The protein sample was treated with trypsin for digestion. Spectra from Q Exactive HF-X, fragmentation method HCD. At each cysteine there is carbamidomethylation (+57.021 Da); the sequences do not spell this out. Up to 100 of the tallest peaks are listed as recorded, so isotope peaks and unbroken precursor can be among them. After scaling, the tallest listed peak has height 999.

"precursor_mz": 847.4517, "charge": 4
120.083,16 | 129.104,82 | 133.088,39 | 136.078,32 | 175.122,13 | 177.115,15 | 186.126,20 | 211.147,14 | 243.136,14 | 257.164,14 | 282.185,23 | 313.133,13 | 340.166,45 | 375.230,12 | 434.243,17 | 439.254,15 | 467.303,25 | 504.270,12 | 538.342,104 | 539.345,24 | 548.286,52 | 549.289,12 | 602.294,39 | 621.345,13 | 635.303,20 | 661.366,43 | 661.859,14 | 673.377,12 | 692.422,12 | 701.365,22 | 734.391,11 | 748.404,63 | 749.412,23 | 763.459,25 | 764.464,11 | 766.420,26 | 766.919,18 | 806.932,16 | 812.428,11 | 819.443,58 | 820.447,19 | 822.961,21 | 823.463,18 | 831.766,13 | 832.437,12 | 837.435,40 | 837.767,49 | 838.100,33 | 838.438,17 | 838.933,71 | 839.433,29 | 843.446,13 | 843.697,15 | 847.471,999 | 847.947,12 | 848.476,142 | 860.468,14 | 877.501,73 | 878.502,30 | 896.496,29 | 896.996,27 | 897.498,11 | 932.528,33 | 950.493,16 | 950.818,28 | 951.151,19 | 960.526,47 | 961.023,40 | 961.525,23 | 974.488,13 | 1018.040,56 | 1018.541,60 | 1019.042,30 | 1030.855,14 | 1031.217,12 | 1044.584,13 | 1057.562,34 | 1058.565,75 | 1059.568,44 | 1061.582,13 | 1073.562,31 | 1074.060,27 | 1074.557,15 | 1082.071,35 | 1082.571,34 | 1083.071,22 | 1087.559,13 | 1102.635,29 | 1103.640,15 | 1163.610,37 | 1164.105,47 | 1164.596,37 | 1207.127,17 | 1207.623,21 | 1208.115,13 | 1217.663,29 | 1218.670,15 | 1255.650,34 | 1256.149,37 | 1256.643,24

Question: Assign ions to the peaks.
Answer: 120.083 imm. F, 136.078 imm. Y, 175.122 y1, 186.126 internal GK, 211.147 internal PL, 257.164 b3, 282.185 internal PLA, 340.166 internal PGAN, 434.243 y4, 439.254 b10 2+, 467.303 b5, 538.342 b6, 539.345 b6 M+1, 548.286 y5, 549.289 y5 M+1, 661.366 y6, 673.377 y13 2+, 692.422 b8, 748.404 y7, 749.412 y7 M+1, 763.459 b9, 764.464 b9 M+1, 766.420 y15 2+, 766.919 y15 2+ M+1, 819.443 y8, 820.447 y8 M+1, 822.961 y16 2+, 823.463 y16 2+ M+1, 837.435 y24 3+, 837.767 y24 3+ M+1, 838.100 y24 3+ M+2, 838.438 y24 3+ M+3, 860.468 b10-NH3, 877.501 b10, 878.502 b10 M+1, 896.496 y17 2+, 896.996 y17 2+ M+1, 897.498 y17 2+ M+2, 932.528 y9, 950.493 y28 3+, 960.526 y19 2+, 961.023 y19 2+ M+1, 961.525 y19 2+ M+2, 1018.040 y20 2+, 1018.541 y20 2+ M+1, 1019.042 y20 2+ M+2, 1061.582 b12, 1073.562 y21-NH3 2+, 1074.060 y21-NH3 2+ M+1, 1074.557 y21-NH3 2+ M+2, 1082.071 y21 2+, 1082.571 y21 2+ M+1, 1083.071 y21 2+ M+2, 1102.635 y11, 1103.640 y11 M+1, 1163.610 y22 2+, 1164.105 y22 2+ M+1, 1207.127 y23 2+, 1207.623 y23 2+ M+1, 1208.115 y23 2+ M+2, 1217.663 y12, 1218.670 y12 M+1, 1255.650 y24 2+, 1256.149 y24 2+ M+1, 1256.643 y24 2+ M+2

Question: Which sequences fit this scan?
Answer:
#1 AGKPLAPGANPSYQDGAFLGEKN[+0.9840]GLLASLNSTAR (prob. 0.99)

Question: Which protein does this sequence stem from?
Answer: Formate acetyltransferase (pflB, A0AAW8RFT6, Carnobacterium divergens), residues 614 to 647 (not unique: other genes encoding it, 1).

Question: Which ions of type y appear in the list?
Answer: y1, y4, y5, y6, y7, y8, y9, y11, y12, y13, y15, y16, y17, y19, y20, y21, y22, y23, y24 and y28.

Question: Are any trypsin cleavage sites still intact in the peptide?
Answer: 1, C-terminal to K22.

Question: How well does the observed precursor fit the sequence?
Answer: The calculated m/z equals 847.4389; accordingly, the error equals +15.1 ppm.